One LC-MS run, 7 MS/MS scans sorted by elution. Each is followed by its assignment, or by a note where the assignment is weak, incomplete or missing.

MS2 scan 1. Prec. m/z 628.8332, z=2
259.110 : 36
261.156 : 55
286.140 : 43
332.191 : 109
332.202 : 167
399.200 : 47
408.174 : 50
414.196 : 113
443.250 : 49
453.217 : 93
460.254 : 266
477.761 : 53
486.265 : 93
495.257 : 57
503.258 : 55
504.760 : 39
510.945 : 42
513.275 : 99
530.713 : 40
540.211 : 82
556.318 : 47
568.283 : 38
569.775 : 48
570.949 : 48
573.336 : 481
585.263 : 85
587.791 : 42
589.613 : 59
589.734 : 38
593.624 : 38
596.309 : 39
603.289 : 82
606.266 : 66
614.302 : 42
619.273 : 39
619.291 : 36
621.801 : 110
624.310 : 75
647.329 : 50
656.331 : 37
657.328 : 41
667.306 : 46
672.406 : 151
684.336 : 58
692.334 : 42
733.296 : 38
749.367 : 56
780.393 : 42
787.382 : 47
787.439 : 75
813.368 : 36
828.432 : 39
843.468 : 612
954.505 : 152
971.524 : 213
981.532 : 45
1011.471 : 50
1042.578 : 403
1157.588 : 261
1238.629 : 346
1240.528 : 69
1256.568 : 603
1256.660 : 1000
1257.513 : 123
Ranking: none found
Precursor neutral mass: 1255.652 Da

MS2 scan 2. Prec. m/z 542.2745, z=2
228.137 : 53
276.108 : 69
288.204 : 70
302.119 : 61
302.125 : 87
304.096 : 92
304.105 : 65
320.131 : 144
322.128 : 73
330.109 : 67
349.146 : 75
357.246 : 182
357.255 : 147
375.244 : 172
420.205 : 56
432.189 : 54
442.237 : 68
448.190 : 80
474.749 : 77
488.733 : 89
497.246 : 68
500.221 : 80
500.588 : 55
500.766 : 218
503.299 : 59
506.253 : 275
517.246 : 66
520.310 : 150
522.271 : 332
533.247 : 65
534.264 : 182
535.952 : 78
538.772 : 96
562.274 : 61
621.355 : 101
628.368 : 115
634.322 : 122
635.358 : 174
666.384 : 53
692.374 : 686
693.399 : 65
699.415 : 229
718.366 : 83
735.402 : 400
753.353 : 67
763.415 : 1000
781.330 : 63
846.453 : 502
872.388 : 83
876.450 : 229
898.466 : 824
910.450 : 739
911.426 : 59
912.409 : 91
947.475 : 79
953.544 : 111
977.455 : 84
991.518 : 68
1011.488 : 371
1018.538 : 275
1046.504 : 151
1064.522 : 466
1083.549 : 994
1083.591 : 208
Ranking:
1) GQYNTYPIK, 85%
Modified residues: none
Molecular formula: C50H74N12O15
Explained intensity: 15%
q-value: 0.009
Protein: Protein transport protein Sec61 subunit alpha isoform 1 (SEC61A1, Q5EA68)
Precursor neutral mass: 1082.534 Da
Order not fixed by the main ion series: G1-Q2, P7-K9
Peak assignments: 898.47 [y7], 735.40 [y6], 357.25 [y3], 520.31 [y4], 621.36 [y5], 718.37 [y6-NH3], 349.15 [b3]

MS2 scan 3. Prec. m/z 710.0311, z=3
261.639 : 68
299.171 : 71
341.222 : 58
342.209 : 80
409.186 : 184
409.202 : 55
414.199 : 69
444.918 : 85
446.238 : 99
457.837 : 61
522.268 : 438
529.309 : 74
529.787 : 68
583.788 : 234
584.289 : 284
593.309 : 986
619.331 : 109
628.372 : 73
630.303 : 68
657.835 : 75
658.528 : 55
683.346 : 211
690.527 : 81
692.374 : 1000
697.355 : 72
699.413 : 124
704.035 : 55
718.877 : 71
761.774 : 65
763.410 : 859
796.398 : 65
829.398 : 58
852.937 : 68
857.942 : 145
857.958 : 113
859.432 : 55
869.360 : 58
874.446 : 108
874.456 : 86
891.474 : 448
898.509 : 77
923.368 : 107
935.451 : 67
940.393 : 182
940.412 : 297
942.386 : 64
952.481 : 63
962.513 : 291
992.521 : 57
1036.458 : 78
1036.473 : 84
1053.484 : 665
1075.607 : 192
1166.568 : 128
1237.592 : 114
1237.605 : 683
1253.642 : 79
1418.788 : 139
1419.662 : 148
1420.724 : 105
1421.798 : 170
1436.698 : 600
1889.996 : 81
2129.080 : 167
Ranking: unassigned
Precursor neutral mass: 2127.071 Da

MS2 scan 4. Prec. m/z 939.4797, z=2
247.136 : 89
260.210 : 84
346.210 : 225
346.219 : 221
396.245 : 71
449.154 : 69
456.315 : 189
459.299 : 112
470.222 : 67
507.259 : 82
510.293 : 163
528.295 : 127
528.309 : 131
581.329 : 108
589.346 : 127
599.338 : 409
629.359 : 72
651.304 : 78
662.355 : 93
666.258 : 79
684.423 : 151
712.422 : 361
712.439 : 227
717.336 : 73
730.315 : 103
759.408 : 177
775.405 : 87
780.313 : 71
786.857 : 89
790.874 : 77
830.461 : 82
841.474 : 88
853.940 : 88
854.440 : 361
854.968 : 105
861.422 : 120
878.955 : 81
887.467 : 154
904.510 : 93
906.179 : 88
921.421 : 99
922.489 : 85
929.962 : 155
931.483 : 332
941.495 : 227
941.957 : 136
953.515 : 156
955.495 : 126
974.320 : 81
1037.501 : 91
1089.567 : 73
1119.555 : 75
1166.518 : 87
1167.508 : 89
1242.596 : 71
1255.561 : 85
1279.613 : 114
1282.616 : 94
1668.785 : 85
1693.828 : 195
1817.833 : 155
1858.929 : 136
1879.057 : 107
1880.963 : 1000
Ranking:
1) EELKVIENELM[Oxidation]QASTK, 30%
Precursor neutral mass: 1876.945 Da
Peak assignments: 599.34 [b5], 712.42 [b6], 684.42 [a6], 955.50 [b8], 1279.61 [y11], 581.33 [b5-H2O], 1037.50 [y9], 841.47 [b7], 1166.52 [y10]

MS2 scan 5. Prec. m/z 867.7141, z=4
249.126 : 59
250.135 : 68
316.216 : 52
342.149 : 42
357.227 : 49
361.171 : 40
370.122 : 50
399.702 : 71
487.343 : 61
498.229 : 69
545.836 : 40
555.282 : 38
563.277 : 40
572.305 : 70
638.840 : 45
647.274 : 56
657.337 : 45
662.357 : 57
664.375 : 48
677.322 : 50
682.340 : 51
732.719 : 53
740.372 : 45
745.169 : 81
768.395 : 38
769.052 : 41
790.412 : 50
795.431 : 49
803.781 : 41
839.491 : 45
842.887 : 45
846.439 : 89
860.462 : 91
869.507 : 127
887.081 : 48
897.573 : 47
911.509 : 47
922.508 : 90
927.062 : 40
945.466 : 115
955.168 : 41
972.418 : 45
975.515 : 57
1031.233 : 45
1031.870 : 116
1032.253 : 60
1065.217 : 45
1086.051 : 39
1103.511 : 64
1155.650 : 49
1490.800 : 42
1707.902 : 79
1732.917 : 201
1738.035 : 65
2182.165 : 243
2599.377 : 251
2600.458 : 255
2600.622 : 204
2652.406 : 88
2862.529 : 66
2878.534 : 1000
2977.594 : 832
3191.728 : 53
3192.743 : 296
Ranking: no peptide assigned
Precursor neutral mass: 3466.827 Da

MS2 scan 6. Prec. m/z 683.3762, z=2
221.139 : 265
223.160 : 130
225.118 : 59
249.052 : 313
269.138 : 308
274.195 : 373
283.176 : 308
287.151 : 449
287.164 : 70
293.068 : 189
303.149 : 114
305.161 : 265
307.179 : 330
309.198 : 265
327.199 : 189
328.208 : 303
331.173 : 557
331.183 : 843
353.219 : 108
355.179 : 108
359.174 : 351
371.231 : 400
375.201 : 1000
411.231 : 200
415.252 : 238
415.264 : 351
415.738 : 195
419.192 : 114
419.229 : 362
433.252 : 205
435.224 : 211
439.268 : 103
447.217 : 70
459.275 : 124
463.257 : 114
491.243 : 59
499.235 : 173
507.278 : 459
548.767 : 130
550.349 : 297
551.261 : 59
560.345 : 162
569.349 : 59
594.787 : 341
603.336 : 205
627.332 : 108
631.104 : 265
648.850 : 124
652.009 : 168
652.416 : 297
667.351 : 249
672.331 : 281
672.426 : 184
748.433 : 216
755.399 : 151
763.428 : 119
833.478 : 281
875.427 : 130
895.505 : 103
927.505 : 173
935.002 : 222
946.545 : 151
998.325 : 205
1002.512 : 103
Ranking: not identified
Precursor neutral mass: 1364.738 Da

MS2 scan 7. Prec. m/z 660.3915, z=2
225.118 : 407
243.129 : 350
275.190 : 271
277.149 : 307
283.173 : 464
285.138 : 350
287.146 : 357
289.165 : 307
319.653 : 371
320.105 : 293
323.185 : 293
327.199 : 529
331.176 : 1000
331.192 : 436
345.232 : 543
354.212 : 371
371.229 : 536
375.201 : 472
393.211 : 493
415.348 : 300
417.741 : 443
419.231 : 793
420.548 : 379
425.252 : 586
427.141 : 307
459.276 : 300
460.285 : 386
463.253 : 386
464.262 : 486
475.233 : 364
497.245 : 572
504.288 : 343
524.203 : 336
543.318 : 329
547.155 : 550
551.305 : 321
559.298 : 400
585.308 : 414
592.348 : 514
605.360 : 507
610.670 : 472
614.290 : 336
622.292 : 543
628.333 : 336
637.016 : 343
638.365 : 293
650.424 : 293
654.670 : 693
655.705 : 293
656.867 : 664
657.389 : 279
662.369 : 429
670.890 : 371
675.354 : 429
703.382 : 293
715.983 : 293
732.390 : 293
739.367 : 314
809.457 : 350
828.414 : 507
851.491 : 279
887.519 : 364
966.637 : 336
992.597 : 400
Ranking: no peptide assigned
Precursor neutral mass: 1318.768 Da

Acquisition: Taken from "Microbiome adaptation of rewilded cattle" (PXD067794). Sample organism: Bos taurus. Sample details: material: feces; setting: rewilded free-ranging herd, forest and coastal foraging; extract: microbial cell protein, in-gel tryptic digest. Cleavage enzyme: trypsin. MS used: timsTOF Pro.